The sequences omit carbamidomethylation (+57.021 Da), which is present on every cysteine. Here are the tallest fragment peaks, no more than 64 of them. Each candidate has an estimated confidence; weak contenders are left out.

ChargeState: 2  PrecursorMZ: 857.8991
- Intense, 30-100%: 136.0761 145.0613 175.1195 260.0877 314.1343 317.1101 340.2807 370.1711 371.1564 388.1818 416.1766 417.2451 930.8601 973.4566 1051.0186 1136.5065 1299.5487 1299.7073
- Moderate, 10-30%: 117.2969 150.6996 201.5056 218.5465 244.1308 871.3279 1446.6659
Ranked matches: {"SGDGVYYGSPSIDELR": "fairly high, 90%"}
Elemental formula: C74H111N19O28
Calculated mass: 1713.7846 Da
Mass error: -0.6 ppm
Intensity explained: 43%
Bond coverage: 6 of 15
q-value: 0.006
Peaks accounted for: immonium Y 136.0761 | b2+ 145.0613 | y1+ 175.1195 | b3+ 260.0877 | b4+ 317.1101 | a5+ 388.1818 | b5+ 416.1766 | y3+ 417.2451

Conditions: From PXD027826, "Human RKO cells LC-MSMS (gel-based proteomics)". The sample: organism: Homo sapiens; strain: RKO; material: cell lysate; treatment: IgG control pull-down; extract: immunoprecipitate, in-gel tryptic digest. The protease here was trypsin. For these measurements the instrument was LTQ Orbitrap Elite and fragmentation was done by HCD.